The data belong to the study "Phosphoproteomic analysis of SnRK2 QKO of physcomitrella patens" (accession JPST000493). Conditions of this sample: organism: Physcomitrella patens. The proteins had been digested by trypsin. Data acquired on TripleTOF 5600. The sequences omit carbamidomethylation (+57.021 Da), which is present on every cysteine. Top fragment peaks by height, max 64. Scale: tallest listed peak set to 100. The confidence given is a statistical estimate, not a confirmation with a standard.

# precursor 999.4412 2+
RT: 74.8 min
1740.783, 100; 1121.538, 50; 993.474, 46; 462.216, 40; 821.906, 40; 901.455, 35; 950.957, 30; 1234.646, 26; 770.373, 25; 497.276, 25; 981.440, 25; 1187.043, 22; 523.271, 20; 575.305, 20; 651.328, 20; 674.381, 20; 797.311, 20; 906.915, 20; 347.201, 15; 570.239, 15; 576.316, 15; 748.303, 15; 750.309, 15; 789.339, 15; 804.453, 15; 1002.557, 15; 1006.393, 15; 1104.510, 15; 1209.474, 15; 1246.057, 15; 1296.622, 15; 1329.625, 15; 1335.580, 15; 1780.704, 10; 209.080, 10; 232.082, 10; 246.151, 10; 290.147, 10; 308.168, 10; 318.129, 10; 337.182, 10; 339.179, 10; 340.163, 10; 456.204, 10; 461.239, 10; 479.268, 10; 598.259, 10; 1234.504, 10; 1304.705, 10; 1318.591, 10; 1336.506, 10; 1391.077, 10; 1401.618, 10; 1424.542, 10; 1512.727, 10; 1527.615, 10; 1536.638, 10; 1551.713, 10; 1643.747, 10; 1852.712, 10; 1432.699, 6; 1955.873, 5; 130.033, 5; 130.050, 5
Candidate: DAAPNQS(+79.97)LQGFDVIDEAK
Match confidence: 90%
Mods: phosphorylation on S7
Elemental formula: C82H129N22O34P
Precursor error: -5.0 ppm
Share of listed intensity explained: 38%
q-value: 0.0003
Order taken from the database: D1-A3, N5-Q6, G10-F11, D15-K18
Annotation:
1740.783, 100 "y15"; 1121.538, 50 "y10"; 993.474, 46 "y9"; 462.216, 40 "y4"; 821.906, 40 "y15-H3PO4^2+"; 901.455, 35 "?"; 950.957, 30 "?"; 1234.646, 26 "y11"; 770.373, 25 "?"; 497.276, 25 "?"; 981.440, 25 "?"; 1187.043, 22 "?"; 523.271, 20 "?"; 575.305, 20 "y5"; 651.328, 20 "?"; 674.381, 20 "y6"; 797.311, 20 "?"; 906.915, 20 "?"; 347.201, 15 "?"; 570.239, 15 "?"; 576.316, 15 "?"; 748.303, 15 "int. PNQS(+79.97)LQ"; 750.309, 15 "?"; 789.339, 15 "?"; 804.453, 15 "?"; 1002.557, 15 "?"; 1006.393, 15 "?"; 1104.510, 15 "y10-NH3"; 1209.474, 15 "b11"; 1246.057, 15 "?"; 1296.622, 15 "?"; 1329.625, 15 "?"; 1335.580, 15 "?"; 1780.704, 10 "?"; 209.080, 10 "?"; 232.082, 10 "?"; 246.151, 10 "?"; 290.147, 10 "?"; 308.168, 10 "?"; 318.129, 10 "?"; 337.182, 10 "?"; 339.179, 10 "?"; 340.163, 10 "int. PNQ"; 456.204, 10 "?"; 461.239, 10 "?"; 479.268, 10 "?"; 598.259, 10 "?"; 1234.504, 10 "?"; 1304.705, 10 "?"; 1318.591, 10 "?"; 1336.506, 10 "?"; 1391.077, 10 "?"; 1401.618, 10 "y12"; 1424.542, 10 "?"; 1512.727, 10 "?"; 1527.615, 10 "?"; 1536.638, 10 "?"; 1551.713, 10 "?"; 1643.747, 10 "y14"; 1852.712, 10 "?"; 1432.699, 6 "?"; 1955.873, 5 "?"; 130.033, 5 "?"; 130.050, 5 "?"